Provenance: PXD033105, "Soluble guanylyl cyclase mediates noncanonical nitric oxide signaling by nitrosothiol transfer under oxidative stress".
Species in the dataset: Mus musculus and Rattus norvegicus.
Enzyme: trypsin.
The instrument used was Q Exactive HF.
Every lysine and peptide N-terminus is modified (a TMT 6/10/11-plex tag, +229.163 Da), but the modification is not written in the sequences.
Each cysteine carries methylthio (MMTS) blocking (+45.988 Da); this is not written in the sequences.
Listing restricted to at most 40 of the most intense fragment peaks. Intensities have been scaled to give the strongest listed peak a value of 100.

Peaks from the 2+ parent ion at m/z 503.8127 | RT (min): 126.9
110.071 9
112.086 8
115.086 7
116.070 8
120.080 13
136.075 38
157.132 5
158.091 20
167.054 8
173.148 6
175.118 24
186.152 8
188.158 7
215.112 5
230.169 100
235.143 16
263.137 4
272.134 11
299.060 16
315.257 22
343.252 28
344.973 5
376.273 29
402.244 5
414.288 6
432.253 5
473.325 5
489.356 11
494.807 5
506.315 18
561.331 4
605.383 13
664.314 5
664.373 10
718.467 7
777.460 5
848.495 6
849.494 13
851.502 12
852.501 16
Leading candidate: IYVLGGR
Chance of being right: 70%
Competing matches: LYVIGGR 15%; LYVLGGR 15%
The sequence fits with Ile and with Leu.
Explained peaks for the leading candidate: 230.169 [tag ion] | 136.075 [imm. Y] | 343.252 [b1] | 175.118 [y1] | 315.257 [a1] | 158.091 [y1-NH3] | 506.315 [b2] | 605.383 [b3] | 272.134 [y3-NH3] | 664.373 [y6] | 112.086 [imm. R-NH3] | 718.467 [b4] | 402.244 [y4] | 215.112 [y2-NH3] | 494.807 [precursor-H2O 2+]